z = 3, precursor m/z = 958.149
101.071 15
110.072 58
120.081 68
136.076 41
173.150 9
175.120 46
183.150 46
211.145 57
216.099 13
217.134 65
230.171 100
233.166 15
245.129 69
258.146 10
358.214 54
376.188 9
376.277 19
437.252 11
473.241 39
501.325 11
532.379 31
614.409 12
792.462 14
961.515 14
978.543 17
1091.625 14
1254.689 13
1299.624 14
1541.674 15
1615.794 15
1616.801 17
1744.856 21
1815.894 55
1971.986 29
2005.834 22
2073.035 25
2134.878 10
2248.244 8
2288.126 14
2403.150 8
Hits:
1) LPFLDSQTGVAQSNC[Carbamidomethyl]YIWMEK[TMT6plex]R (strong, 90%)
Calculated mass: 2871.4251 Da; Protein: Zinc finger protein ubi-d4 (DPF2, Q92785); Location: 39-60; Protein's organism: Homo sapiens; Order not fixed by the main ion series: L1-P2, L4-Q12, S13-C15, M19-E20
Labelled peaks: y1 (175.120); y2 (532.379); y4 (792.462); y5 (978.543); y6 (1091.625); y7 (1254.689); y10 (1615.794); b2 (211.145); b3 (358.214); y5-NH3 (961.515); a2 (183.150); int TGV (258.146); int FLD (376.188); int PFLD (473.241); Q immonium (101.071); F immonium (120.081); Y immonium (136.076); cleaved tag (230.171); y10 M+1 (1616.801)

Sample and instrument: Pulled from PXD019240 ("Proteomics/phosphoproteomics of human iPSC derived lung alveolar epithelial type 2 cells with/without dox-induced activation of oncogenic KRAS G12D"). The sample was prepared from Homo sapiens. Experimental condition: strain: iPSC line with NKX2-1 GFP and SFTPC tdTomato reporters; material: iPSC-derived alveolar epithelial type 2 cells; genotype: doxycycline-inducible KRAS G12D in AAVS1; extract: whole proteome; tmt mix: doxycycline vs vehicle. Digestion was done with trypsin. MS used: Q Exactive HF-X. Fragment peaks have been charge-reduced to 1+ wherever their charge could be determined.